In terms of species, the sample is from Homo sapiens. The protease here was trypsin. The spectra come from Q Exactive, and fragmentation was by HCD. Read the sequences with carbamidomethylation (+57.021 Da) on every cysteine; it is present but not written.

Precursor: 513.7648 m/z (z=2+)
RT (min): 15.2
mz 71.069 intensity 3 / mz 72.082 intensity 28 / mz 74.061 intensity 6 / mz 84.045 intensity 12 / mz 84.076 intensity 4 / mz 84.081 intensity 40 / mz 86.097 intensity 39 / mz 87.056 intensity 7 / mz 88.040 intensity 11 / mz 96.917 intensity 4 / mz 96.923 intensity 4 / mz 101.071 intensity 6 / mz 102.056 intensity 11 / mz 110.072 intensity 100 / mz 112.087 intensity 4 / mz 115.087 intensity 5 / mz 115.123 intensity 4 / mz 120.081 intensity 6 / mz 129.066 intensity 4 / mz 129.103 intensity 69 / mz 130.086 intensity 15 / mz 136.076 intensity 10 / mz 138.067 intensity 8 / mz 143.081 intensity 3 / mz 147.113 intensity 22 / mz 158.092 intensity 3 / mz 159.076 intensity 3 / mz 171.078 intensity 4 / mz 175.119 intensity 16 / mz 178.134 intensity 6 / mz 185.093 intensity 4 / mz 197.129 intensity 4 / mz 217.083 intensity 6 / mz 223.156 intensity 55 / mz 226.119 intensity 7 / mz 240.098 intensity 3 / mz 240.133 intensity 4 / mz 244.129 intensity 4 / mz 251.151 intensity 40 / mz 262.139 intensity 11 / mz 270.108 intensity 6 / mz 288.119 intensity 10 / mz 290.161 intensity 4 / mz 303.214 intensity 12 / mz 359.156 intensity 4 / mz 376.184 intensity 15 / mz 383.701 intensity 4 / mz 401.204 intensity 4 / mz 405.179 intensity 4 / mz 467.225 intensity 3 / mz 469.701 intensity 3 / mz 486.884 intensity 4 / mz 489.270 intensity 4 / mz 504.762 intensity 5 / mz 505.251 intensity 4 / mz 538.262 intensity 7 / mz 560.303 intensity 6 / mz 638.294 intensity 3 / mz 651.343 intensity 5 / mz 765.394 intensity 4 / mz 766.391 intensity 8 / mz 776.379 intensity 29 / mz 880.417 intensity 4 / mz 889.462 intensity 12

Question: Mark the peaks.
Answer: y1 = 147.113, y2 = 262.139, y3 = 376.184, y4 = 489.270, y5 = 560.303, y7 = 776.379, y8 = 889.462, b2 = 251.151, b4 = 467.225, b5 = 538.262, b6 = 651.343, b7 = 765.394, b8 = 880.417, y1-18 = 129.103, y1-17 = 130.086, y2-18 = 244.129, y3-17 = 359.156, a2 = 223.156, parent-18^2+ = 504.762, parent-17^2+ = 505.251, internal-SE = 217.083, internal-SEA-18 = 270.108, internal-SEA = 288.119, internal-LSEA = 401.204, imm E-18 = 84.045, imm K-17 = 84.081, imm L/I = 86.097, imm N = 87.056, imm D = 88.040, imm E = 102.056, imm H = 110.072

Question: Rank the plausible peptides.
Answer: HLSEALNDK (prob. 99%)

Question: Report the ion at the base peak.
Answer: The ion observed at m/z 110.072 is imm H. It represents the immonium ion of histidine.

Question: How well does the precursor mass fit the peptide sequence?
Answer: The m/z should be 513.7644 in theory, so the error is +0.9 ppm.